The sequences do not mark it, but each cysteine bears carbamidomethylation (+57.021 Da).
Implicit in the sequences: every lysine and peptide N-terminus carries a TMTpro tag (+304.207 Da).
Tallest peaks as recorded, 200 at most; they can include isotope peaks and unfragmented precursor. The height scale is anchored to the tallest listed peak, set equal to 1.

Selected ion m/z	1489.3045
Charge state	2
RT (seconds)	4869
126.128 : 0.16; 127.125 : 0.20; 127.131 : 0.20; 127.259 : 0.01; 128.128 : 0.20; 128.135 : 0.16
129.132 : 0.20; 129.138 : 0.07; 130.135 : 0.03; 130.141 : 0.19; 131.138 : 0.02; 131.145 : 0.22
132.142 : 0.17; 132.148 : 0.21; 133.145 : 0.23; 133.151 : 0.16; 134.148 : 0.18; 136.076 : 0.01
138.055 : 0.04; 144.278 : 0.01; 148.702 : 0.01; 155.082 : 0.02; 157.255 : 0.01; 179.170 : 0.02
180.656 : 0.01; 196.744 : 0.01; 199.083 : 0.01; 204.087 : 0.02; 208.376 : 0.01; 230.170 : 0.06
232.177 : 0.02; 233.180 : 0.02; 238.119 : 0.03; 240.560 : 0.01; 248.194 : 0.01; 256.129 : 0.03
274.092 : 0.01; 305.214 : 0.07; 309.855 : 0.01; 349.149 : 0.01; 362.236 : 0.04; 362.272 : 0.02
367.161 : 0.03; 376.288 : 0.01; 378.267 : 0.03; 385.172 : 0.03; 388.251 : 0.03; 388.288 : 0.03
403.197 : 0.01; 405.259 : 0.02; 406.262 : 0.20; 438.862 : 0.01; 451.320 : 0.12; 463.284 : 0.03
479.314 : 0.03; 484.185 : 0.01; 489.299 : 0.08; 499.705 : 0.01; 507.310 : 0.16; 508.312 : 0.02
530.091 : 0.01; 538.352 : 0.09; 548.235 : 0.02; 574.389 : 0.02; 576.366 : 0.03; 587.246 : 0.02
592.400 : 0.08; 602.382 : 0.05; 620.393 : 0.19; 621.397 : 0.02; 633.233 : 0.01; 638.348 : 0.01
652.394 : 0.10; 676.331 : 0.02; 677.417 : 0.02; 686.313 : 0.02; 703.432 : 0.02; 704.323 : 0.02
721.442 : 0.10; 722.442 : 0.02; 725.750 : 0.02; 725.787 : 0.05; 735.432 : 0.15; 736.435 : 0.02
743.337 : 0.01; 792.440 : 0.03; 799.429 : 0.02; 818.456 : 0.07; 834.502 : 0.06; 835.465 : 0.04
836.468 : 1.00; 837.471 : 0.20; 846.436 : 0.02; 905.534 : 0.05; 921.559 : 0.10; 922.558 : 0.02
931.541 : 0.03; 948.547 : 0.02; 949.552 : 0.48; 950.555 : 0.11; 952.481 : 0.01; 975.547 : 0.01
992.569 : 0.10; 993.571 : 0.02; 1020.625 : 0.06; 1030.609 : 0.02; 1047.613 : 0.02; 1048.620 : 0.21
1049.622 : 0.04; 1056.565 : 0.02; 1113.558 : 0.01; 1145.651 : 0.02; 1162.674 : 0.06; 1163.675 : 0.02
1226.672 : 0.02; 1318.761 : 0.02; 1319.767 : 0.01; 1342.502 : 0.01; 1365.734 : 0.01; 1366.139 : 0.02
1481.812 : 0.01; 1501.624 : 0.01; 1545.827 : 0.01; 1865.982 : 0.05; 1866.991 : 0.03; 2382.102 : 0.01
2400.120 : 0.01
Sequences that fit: {"TTLTDLVPGTEYGVGISAVM[Oxidation]NSK": 0.99}
Molecular formula: C118[13C]14H219N27[15N]4O43S
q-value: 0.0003
Observed mass: 2976.594 Da
Ion assignments: 451.320 -> y1 | 538.352 -> y2 | 652.394 -> y3 | 799.429 -> y4 | 1056.565 -> y7 | 1226.672 -> y9 | 1545.827 -> y12 | 406.262 -> b1 | 507.310 -> b2 | 620.393 -> b3 | 721.442 -> b4 | 836.468 -> b5 | 949.552 -> b6 | 1048.620 -> b7 | 735.432 -> y4-CH4SO | 834.502 -> y5-CH4SO | 905.534 -> y6-CH4SO | 992.569 -> y7-CH4SO | 1162.674 -> y9-CH4SO | 1318.761 -> y11-CH4SO | 1365.734 -> y11-NH3 | 1865.982 -> y16-CH4SO | 489.299 -> b2-H2O | 602.382 -> b3-H2O | 703.432 -> b4-H2O | 818.456 -> b5-H2O | 931.541 -> b6-H2O | 1030.609 -> b7-H2O | 378.267 -> a1 | 479.314 -> a2 | 592.400 -> a3 | 921.559 -> a6 | 1020.625 -> a7 | 155.082 -> PG internal | 238.119 -> PGT-H2O internal | 256.129 -> PGT internal | 385.172 -> PGTE internal | 548.235 -> PGTEY internal | 136.076 -> immonium Y | 305.214 -> cleaved tag | 126.128 -> tag reporter | 127.125 -> tag reporter | 127.131 -> tag reporter | 128.128 -> tag reporter | 128.135 -> tag reporter | 129.132 -> tag reporter | 129.138 -> tag reporter | 130.135 -> tag reporter | 130.141 -> tag reporter | 131.138 -> tag reporter | 131.145 -> tag reporter | 132.142 -> tag reporter | 132.148 -> tag reporter | 133.145 -> tag reporter | 133.151 -> tag reporter | 134.148 -> tag reporter | 508.312 -> b2 M+1 | 621.397 -> b3 M+1 | 722.442 -> b4 M+1 | 736.435 -> y4-CH4SO M+1 | 837.471 -> b5 M+1 | 922.558 -> a6 M+1 | 950.555 -> b6 M+1 | 993.571 -> y7-CH4SO M+1 | 1049.622 -> b7 M+1 | 1163.675 -> y9-CH4SO M+1 | 1319.767 -> y11-CH4SO M+1 | 1866.991 -> y16-CH4SO M+1

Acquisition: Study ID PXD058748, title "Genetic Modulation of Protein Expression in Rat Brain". The sample originates from Rattus norvegicus. Experimental condition: material: whole brain. Digestion was done with trypsin. Fragmentation was carried out by HCD, with Orbitrap Fusion as the instrument.